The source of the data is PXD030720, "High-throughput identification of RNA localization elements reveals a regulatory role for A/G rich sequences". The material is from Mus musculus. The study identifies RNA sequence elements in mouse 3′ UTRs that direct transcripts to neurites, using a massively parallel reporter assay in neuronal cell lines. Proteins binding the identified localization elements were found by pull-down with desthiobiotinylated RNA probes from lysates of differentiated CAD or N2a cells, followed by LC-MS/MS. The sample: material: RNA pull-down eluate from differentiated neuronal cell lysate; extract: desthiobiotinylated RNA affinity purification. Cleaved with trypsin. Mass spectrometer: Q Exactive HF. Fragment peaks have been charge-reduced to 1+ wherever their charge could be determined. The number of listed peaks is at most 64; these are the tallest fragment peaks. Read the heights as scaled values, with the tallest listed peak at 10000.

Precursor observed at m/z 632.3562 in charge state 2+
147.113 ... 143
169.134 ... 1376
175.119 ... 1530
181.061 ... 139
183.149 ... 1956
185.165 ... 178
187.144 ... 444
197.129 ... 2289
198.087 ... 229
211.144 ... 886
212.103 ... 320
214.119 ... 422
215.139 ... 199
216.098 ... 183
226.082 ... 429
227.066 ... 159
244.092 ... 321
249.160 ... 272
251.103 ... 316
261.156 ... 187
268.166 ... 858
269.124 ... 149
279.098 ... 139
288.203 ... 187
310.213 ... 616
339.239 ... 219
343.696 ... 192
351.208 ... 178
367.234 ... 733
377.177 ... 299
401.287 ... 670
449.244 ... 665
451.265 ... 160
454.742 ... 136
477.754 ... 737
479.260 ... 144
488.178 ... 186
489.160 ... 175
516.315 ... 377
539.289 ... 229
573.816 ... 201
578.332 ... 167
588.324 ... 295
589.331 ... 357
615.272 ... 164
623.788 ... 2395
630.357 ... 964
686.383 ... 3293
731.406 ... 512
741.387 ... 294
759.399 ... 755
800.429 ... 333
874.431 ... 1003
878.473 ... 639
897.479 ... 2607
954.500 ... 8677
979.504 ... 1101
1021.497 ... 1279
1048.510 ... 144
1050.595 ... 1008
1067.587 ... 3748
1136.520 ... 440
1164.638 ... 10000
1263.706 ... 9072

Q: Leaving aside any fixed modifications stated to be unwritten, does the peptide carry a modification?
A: Nope.

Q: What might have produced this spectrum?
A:
- VPIGPNPVLSDR (99%)

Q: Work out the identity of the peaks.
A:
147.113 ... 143 unknown
169.134 ... 1376 a2
175.119 ... 1530 y1
181.061 ... 139 unknown
183.149 ... 1956 internal PI-CO
185.165 ... 178 unknown
187.144 ... 444 unknown
197.129 ... 2289 b2
198.087 ... 229 unknown
211.144 ... 886 internal PI
212.103 ... 320 internal PN
214.119 ... 422 unknown
215.139 ... 199 unknown
216.098 ... 183 unknown
226.082 ... 429 unknown
227.066 ... 159 unknown
244.092 ... 321 unknown
249.160 ... 272 unknown
251.103 ... 316 unknown
261.156 ... 187 unknown
268.166 ... 858 internal PIG
269.124 ... 149 internal GPN
279.098 ... 139 unknown
288.203 ... 187 unknown
310.213 ... 616 b3
339.239 ... 219 a4
343.696 ... 192 y6²⁺
351.208 ... 178 unknown
367.234 ... 733 b4
377.177 ... 299 y3
401.287 ... 670 unknown
449.244 ... 665 y8²⁺
451.265 ... 160 unknown
454.742 ... 136 unknown
477.754 ... 737 y9²⁺
479.260 ... 144 internal PIGPN
488.178 ... 186 unknown
489.160 ... 175 unknown
516.315 ... 377 unknown
539.289 ... 229 unknown
573.816 ... 201 y11-H2O²⁺
578.332 ... 167 b6
588.324 ... 295 unknown
589.331 ... 357 y5
615.272 ... 164 unknown
623.788 ... 2395 unknown
630.357 ... 964 unknown
686.383 ... 3293 y6
731.406 ... 512 unknown
741.387 ... 294 unknown
759.399 ... 755 unknown
800.429 ... 333 y7
874.431 ... 1003 unknown
878.473 ... 639 unknown
897.479 ... 2607 y8
954.500 ... 8677 y9
979.504 ... 1101 unknown
1021.497 ... 1279 unknown
1048.510 ... 144 unknown
1050.595 ... 1008 unknown
1067.587 ... 3748 y10
1136.520 ... 440 unknown
1164.638 ... 10000 y11
1263.706 ... 9072 precursor

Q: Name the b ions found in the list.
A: b2, b3, b4 and b6.